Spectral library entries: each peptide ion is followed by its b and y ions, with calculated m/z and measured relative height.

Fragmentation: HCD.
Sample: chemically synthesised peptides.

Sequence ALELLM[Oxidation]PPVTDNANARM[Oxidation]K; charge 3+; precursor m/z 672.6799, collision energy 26
147.113	2	y1
185.128	12	b2
314.171	14	b3
410.708	1	y7++
427.255	10	b4
518.746	2	y9++
540.339	5	b5
616.806	6	y11++
635.329	1	y5
665.333	100	y12++
687.375	5	b6
738.850	34	y13++
795.392	22	y14++
820.409	4	y7
851.934	13	y15++
916.456	15	y16++
935.436	1	y8
935.464	1	b17++
1036.484	2	y9
1232.605	1	y11
1329.658	4	y12

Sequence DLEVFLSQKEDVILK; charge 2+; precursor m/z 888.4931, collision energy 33
147.113	23	y1
229.118	62	b2
260.197	35	y2
358.161	100	b3
373.281	11	y3
457.229	43	b4
472.349	12	y4
486.790	1	y8++
530.306	5	y9++
586.848	6	y10++
587.376	7	y5
595.309	1	b10++
604.298	17	b5
652.822	4	b11++
660.382	16	y11++
702.356	2	b12++
709.916	12	y12++
716.419	9	y6
717.382	9	b6
774.438	7	y13++
804.414	3	b7
815.440	1	b14++
830.980	2	y14++
844.514	11	y7
932.472	2	b8
972.572	7	y8
1059.604	42	y9
1172.688	23	y10
1189.610	3	b10
1304.637	15	b11
1319.757	29	y11
1403.705	11	b12
1418.825	6	y12
1516.789	3	b13
1547.868	2	y13

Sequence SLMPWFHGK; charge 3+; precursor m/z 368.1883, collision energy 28
147.113	22	y1
201.123	37	b2
204.134	16	y2
337.674	3	y5++
341.193	33	y3
386.200	100	y6++
451.721	5	y7++
488.262	37	y4
674.341	52	y5
771.394	52	y6

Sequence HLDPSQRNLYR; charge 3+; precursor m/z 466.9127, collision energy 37
175.119	17	y1
251.150	12	b2
338.182	3	y2
361.209	1	y5++
366.177	9	b3
425.238	2	y6++
451.266	2	y3
463.230	1	b4
468.754	2	y7++
474.736	1	b8++
517.281	100	y8++
565.309	5	y4
574.794	3	y9++
631.336	5	y10++
948.465	1	b8

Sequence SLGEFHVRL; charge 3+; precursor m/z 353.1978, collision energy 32
132.102	2	y1
201.123	8	b2
258.145	2	b3
262.669	90	y4++
288.203	28	y2
336.203	40	y5++
387.271	90	y3
400.724	3	y6++
429.235	21	y7++
485.777	1	y8++
524.330	100	y4
671.399	67	y5
800.441	4	y6
857.463	14	y7

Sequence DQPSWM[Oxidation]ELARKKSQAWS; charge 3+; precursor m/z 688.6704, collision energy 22
106.050	2	y1
244.093	47	b2
292.129	1	y2
341.146	1	b3
428.178	1	b4
531.296	1	y9++
679.830	4	b11++
725.877	2	y12++
818.917	3	y13++
862.433	5	y14++
886.941	1	b15++
910.959	100	y15++
979.981	1	b16++

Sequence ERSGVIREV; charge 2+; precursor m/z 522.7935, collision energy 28
118.086	2	y1
247.129	2	y2
286.151	10	b2
373.183	3	b3
399.733	22	b7++
403.230	7	y3
458.272	100	y8++
464.254	25	b8++
516.314	10	y4
529.273	9	b5
615.382	2	y5
642.357	12	b6
672.404	9	y6
759.436	26	y7

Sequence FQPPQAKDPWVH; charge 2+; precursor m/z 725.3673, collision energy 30
156.077	60	y1
255.145	14	y2
276.134	27	b2
373.187	1	b3
441.224	2	y3
470.240	1	b4
490.751	1	y8++
538.277	35	y4
539.277	26	y9++
587.804	100	y10++
598.298	1	b5
653.304	3	y5
669.336	1	b6
781.399	3	y6
852.436	4	y7
912.457	4	b8
980.495	2	y8
1077.548	10	y9
1174.600	25	y10
1195.589	1	b10
1294.658	2	b11

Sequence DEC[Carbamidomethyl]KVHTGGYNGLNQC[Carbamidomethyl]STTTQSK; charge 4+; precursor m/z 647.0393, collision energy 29
147.113	9	y1
234.145	20	y2
245.077	12	b2
362.203	9	y3
405.107	10	b3
435.692	5	b7++
456.708	14	y8++
463.251	17	y4
515.897	5	b14+++
520.737	7	y9++
558.583	11	b15+++
564.299	30	y5
574.245	20	b10++
577.759	10	y10++
631.267	8	b11++
632.271	21	b5
659.778	51	b12++
665.346	49	y6
716.320	29	b13++
752.378	100	y7
769.330	9	b6
773.341	23	b14++
801.365	17	y14++
837.370	15	b15++
912.409	60	y8
1040.468	7	y9